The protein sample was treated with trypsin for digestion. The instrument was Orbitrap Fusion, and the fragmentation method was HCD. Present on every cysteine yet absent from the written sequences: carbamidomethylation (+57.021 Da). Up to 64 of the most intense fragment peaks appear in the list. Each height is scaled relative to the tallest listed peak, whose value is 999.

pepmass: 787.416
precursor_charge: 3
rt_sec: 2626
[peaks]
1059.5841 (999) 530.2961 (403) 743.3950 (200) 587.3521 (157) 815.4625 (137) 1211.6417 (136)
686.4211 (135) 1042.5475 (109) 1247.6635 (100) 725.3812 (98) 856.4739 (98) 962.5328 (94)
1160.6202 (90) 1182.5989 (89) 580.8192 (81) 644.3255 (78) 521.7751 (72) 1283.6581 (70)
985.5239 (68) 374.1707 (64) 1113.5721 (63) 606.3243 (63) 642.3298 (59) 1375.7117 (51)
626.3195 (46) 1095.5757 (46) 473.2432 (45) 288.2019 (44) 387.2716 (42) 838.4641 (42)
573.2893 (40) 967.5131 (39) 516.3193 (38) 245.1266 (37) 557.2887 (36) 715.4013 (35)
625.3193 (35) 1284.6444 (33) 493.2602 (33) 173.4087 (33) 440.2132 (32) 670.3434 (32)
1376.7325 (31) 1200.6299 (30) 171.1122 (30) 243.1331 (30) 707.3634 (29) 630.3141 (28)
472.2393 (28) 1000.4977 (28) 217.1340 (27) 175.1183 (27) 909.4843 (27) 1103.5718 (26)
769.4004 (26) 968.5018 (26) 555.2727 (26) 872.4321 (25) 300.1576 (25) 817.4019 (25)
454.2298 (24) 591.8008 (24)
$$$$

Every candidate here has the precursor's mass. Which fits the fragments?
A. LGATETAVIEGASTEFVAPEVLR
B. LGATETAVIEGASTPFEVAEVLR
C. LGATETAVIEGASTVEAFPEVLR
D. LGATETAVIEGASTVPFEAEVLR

B - LGATETAVIEGASTPFEVAEVLR.

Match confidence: very high, 99%
Labelled peaks:
mz,ion
171.11,b2
175.12,y1
217.13,int(PF-CO)
243.13,int(IE)
245.13,int(PF)
288.20,y2
300.16,int(IEG)
374.17,int(PFE)
387.27,y3
454.23,b5-H2O
472.24,b5
473.24,int(PFEV)
516.32,y4
521.78,y9-NH3²⁺
530.30,y9²⁺
555.27,b6-H2O
573.29,b6
580.82,y10²⁺
587.35,y5
626.32,b7-H2O
644.33,b7
686.42,y6
715.40,a8
725.38,b8-H2O
743.40,b8
815.46,y7
838.46,b9-H2O
856.47,b9
962.53,y8
967.51,b10-H2O
985.52,b10
1042.55,b11
1059.58,y9
1095.58,y21²⁺
1113.57,b12
1160.62,y10
1182.60,b13-H2O
1200.63,b13
1247.66,y11
1283.66,b14-H2O
1375.71,y13